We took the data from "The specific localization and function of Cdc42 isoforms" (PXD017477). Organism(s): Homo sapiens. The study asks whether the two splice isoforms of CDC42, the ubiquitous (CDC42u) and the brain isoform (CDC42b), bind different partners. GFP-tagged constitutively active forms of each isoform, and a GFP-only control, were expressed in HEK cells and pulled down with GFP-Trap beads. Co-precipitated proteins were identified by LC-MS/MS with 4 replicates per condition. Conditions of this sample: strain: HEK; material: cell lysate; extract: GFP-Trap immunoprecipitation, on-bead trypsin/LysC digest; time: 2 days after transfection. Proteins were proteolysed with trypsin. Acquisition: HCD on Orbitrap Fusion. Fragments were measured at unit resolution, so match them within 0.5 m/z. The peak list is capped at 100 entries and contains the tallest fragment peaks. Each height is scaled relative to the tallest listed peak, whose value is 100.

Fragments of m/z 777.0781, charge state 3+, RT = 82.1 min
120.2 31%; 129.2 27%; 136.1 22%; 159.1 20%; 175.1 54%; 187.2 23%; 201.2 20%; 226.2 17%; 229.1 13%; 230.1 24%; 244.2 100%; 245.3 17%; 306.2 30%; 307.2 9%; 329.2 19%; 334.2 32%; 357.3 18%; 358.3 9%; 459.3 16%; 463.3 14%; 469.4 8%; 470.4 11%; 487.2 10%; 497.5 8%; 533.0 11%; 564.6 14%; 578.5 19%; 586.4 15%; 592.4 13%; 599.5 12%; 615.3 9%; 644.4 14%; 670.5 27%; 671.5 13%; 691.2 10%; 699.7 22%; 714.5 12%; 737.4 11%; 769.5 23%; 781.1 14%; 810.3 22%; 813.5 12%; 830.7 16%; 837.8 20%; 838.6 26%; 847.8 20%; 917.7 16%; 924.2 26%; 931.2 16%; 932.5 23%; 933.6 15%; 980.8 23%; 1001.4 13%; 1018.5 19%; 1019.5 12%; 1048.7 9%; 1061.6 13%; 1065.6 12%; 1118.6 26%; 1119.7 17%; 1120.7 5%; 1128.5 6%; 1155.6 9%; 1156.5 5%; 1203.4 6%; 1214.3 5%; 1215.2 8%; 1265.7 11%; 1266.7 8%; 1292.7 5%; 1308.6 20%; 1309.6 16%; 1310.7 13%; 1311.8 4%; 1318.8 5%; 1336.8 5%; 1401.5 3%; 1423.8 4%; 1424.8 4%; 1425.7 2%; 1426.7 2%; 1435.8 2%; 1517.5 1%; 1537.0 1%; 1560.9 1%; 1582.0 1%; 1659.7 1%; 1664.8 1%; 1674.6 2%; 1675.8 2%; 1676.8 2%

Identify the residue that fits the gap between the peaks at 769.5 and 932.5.
Gap of 163.0 observed, consistent with residue mass 163.1 for tyrosine (Y).

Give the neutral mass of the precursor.
2328.212 Da, which is the difference m/z − 1.00728 multiplied by 3.

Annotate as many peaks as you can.
* 120.2 = imm. F
* 129.2 = y1-H2O
* 136.1 = imm. Y
* 226.2 = y2-H2O
* 230.1 = b2
* 244.2 = y2
* 329.2 = b3
* 357.3 = y3
* 470.4 = y4
* 497.5 = b9^2
* 533.0 = b10^2
* 599.5 = y5
* 644.4 = y17^3
* 670.5 = y6
* 671.5 = y6 M+1
* 699.7 = b13^2
* 769.5 = y7
* 781.1 = b14^2
* 830.7 = b15^2
* 932.5 = y8
* 933.6 = y8 M+1
* 1001.4 = y18^2
* 1061.6 = y9
* 1118.6 = y10
* 1119.7 = y10 M+1
* 1265.7 = y11
* 1266.7 = y11 M+1
* 1318.8 = y12-H2O
* 1336.8 = y12
* 1423.8 = y13
* 1424.8 = y13 M+1
* 1537.0 = y14
* 1560.9 = b14

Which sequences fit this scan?
NDVAHKQLSAFGEYVAEILPK
Est. probability: 99%
Not ruled out: -

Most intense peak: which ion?
m/z 244.2 is labelled y2, which refers to the last 2 residues (PK), charge 1+.

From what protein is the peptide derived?
NADH dehydrogenase [ubiquinone] iron-sulfur protein 3, mitochondrial (NDUFS3, O75489), residues 51 to 71.

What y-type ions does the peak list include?
y2, y3, y4, y5, y6, y7, y8, y9, y10, y11, y12, y13, y14, y17 and y18.

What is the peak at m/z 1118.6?
m/z 1118.6 is identified as y10, representing the last 10 residues (GEYVAEILPK), charge 1+.